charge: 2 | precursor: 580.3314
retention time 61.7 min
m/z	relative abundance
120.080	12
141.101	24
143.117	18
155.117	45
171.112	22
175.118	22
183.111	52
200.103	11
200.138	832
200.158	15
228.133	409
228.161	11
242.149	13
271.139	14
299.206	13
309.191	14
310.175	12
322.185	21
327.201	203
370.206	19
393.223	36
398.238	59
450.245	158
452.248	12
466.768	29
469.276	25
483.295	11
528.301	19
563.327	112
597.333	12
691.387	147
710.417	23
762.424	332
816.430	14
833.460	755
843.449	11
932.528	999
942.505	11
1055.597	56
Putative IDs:
1) NIVAAQLGAFR (0.99)
PTMs: none
Theoretical neutral mass: 1158.6509 Da
Intensity explained: 94%
Backbone bonds with an ion: 9 of 10
Order not fixed by the main ion series: N1-I2
Labelled peaks: 932.53 y9, 200.14 a2, 833.46 y8, 228.13 b2, 762.42 y7, 327.20 b3, 450.25 y4, 691.39 y6, 563.33 y5, 398.24 b4, 393.22 y3, 466.77 y9++, 469.28 b5, 710.42 b7, 171.11 VA internal, 175.12 y1, 322.19 y2, 370.21 VAAQ internal, 143.12 VA-CO internal, 816.43 y8-NH3, 271.14 AAQ internal, 309.19 b3-H2O, 299.21 a3, 242.15 QL internal, 452.25 b5-NH3, 120.08 imm. F, 597.33 b6, 310.18 b3-NH3, 200.10 AQ internal

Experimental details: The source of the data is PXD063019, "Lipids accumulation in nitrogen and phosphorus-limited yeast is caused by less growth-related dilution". Organisms in this study: Yarrowia lipolytica and Rhodotorula toruloides. Sample details: strain: IFO0880; material: cells; method: label-free data-dependent acquisition, Orbitrap Fusion Lumos. Digestion was done with trypsin. Which fragmentation method? HCD.